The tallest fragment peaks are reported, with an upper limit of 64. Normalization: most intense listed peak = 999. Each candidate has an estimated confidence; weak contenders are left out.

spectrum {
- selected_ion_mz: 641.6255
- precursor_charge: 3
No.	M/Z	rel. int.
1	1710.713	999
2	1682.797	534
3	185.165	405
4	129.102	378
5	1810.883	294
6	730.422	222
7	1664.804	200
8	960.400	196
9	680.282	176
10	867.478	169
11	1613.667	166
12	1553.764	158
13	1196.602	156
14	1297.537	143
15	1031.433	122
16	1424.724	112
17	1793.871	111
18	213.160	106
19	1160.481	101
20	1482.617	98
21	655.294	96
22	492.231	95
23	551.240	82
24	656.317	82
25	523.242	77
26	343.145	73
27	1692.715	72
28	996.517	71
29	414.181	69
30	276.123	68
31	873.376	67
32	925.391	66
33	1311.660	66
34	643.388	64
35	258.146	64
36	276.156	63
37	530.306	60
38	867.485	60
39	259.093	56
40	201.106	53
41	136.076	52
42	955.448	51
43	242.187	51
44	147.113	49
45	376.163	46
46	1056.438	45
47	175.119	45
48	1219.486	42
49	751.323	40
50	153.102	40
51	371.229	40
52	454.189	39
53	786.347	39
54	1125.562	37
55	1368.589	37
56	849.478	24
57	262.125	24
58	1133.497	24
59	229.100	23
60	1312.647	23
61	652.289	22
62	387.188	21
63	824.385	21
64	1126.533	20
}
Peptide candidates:
* LVPMNAHEASSMYSEEK: confident
Mods: none
Calculated mass: 1921.8550 Da
Precursor neutral mass: 1921.855 Da
Fragment matches: y1-H2O+ 129.10, immonium Y 136.08, y1+ 147.11, a2+ 185.17, int PM-CO 201.11, b2+ 213.16, int PM 229.10, y2-H2O+ 258.15, int EE 259.09, y2+ 276.16, int PMN 343.15, y3-H2O+ 387.19, int PMNA 414.18, int MNAH 454.19, y4+ 492.23, int PMNAH 551.24, y5+ 655.29, int PMNAHE 680.28, b14-NH3++ 751.32, y8+ 960.40, y9+ 1031.43, y10+ 1160.48, y11+ 1297.54, y13+ 1482.62, y14+ 1613.67, y15-H2O+ 1692.72, y15+ 1710.71

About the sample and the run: Organisms in this study: Spodoptera frugiperda and Trichoplusia ni. The proteins had been digested by trypsin. Note that fragments of known charge are reported as if singly charged.